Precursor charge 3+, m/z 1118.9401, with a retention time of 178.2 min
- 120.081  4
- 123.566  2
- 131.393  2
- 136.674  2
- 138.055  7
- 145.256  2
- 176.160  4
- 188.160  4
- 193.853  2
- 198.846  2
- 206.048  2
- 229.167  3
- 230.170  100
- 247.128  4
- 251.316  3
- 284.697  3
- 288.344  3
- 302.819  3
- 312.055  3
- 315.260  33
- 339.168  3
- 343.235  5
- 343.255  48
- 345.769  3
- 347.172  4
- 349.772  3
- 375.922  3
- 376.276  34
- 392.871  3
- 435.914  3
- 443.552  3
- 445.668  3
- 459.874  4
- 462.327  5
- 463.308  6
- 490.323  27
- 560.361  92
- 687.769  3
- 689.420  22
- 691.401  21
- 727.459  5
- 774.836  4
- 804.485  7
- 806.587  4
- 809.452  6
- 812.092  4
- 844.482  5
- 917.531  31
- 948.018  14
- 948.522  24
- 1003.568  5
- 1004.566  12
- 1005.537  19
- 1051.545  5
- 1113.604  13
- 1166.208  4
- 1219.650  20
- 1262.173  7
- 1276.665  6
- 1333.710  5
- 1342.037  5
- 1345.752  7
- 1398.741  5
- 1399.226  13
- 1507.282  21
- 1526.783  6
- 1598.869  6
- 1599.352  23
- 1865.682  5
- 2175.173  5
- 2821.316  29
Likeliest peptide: [TMT6plex]-IFAQLDSIIDDRVILSSSTSC[Carbamidomethyl]LMPSK[TMT6plex]
Certainty: 0.99
PTMs: a TMT 6/10/11-plex tag on the N-terminus, carbamidomethylation on C21 and a TMT 6/10/11-plex tag on K26 | Calculated mass: 3353.7980 Da | Precursor error: +0.1 ppm | Share of listed intensity explained: 68% | Backbone bonds with an ion: 14 of 25 | From protein: Lambda-crystallin homolog (CRYL1, Q9Y2S2) | Residues: 105-130 | Species: Homo sapiens | Neutral mass: 3353.798 Da
Peak assignments: 120.081: imm(F), 230.170: tag ion, 315.260: a1+, 343.255: b1+, 347.172: int FAQ, 376.276: y1+, 462.327: a2+, 463.308: y2+, 490.323: b2+, 560.361: y3+, 689.420: b4+, 691.401: y4+, 804.485: y5+, 917.531: b6+, 948.018: y15++, 948.522: y15++ iso1, 1004.566: b7+, 1005.537: y16++, 1051.545: y7+, 1219.650: y20++, 1333.710: y22++, 1345.752: b10+, 1526.783: y12+, 1598.869: b12-H2O+

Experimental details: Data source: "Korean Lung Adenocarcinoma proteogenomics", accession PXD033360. Taxonomy: Homo sapiens. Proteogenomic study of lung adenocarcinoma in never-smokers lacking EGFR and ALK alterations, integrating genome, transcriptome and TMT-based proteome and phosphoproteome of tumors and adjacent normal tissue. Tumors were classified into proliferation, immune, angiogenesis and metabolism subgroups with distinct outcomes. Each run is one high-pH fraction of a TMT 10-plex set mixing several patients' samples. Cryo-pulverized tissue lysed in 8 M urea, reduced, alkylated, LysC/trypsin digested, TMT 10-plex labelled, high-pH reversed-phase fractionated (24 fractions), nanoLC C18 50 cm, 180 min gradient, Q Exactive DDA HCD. The sample: material: lung tissue; clinical group: never-smoker lung adenocarcinoma without EGFR or ALK alteration; extract: tryptic peptides, high-pH reversed-phase fraction, global proteome; fraction: 19. Cleavage enzyme: trypsin. Tandem mass spectra were obtained on Q Exactive by means of HCD fragmentation.